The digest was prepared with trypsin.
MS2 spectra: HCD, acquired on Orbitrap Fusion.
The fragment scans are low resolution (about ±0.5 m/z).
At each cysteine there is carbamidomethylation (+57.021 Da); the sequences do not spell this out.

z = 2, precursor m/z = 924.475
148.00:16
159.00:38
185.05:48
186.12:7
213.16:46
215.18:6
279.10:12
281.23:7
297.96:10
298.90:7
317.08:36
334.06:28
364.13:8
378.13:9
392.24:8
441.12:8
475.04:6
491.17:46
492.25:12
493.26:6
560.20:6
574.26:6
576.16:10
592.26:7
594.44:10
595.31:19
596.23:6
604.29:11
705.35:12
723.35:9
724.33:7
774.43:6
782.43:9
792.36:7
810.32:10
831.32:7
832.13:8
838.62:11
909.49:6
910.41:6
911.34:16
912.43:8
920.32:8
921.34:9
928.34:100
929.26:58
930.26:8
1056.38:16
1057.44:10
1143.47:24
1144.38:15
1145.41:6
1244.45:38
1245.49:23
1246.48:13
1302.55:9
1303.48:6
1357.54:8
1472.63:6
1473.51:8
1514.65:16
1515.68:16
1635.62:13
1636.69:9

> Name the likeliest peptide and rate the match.
IVYDITSKPPGTIEWE (prob. 99%)

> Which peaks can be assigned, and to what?
mz,ion
148.00,y1
334.06,y2
576.16,y4
831.32,y7
928.34,y8
1056.38,y9
1143.47,y10
1244.45,y11
1357.54,y12
1472.63,y13
1635.62,y14
213.16,b2
491.17,b4
604.29,b5
705.35,b6
792.36,b7
920.32,b8
1514.65,b14
317.08,y2-17
910.41,y8-18
774.43,b7-18
185.05,a2
159.00,W immonium
492.25,b4 iso1
929.26,y8 iso1
1057.44,y9 iso1
1144.38,y10 iso1
1245.49,y11 iso1
1515.68,b14 iso1
1636.69,y14 iso1

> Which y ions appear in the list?
y1, y2, y4, y7, y8, y9, y10, y11, y12, y13 and y14.

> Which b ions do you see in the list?
b2, b4, b5, b6, b7, b8 and b14.

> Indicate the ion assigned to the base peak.
That peak, m/z 928.34, is y8: the last 8 residues (PPGTIEWE), charge 1+.

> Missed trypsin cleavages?
No site was missed.